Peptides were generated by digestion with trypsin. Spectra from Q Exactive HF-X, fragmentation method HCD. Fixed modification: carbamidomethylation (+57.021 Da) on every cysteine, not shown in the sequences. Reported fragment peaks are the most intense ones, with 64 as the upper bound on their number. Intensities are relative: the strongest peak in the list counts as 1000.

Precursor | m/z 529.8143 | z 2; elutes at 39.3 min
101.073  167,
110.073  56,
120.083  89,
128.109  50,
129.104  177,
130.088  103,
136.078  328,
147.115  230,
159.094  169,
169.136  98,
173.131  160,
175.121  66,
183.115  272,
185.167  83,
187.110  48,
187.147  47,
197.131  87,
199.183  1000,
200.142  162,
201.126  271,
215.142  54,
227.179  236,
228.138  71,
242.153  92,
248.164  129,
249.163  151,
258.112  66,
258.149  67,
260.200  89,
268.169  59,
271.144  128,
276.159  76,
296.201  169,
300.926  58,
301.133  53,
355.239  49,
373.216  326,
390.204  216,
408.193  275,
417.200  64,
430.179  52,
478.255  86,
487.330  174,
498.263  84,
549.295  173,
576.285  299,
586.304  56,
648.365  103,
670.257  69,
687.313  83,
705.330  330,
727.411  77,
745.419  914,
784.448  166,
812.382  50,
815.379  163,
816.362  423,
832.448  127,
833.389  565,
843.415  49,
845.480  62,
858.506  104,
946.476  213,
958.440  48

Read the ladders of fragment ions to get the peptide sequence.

The precursor ion at m/z 529.8143 carries charge 2+, so its neutral mass is 1057.614 Da.

y-ion series, C-terminus onward, starting at 19.018 (water plus a proton):
y1 147.115: +128.097 = K
y2 248.164: +101.049 = T
y4 478.255: +230.091 = a mass that would fit E + T, or M + V
y5 549.295: +71.040 = A
y6 648.365: +99.070 = V
y7 745.419: +97.054 = P
y8 858.506: +113.087 = L/I
Last y ion to whole peptide (MH+): 200.12 = a mass that would fit L/I + S, or T + V

Sequence with mass gaps: (200.12 Da)LPVA(230.091 Da)TK. Leu and Ile weigh the same, so both are written L.

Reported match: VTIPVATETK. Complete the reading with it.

- VT: calculated 200.116, observed 200.12
- TE: calculated 230.090, observed 230.091
The whole peptide comes to 1057.602 Da, against 1057.614 measured.

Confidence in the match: 99%
Explained peaks:
- y1-18, 129.10
- y1-17, 130.09
- y1, 147.12
- a2, 173.13
- b2-18, 183.12
- b2, 201.13
- y2, 248.16
- internal PVA, 268.17
- b3-18, 296.20
- y7(2+), 373.22
- y4, 478.26
- internal PVATE, 498.26
- y5, 549.30
- y6, 648.37
- y7-18, 727.41
- y7, 745.42
- y8, 858.51
Probable second peptide in the scan: LLQEWNEK (2+), giving b2 227.18, y2 276.16, b3 355.24, y3 390.20, y4 576.29, y5 705.33, y6 833.39, y7 946.48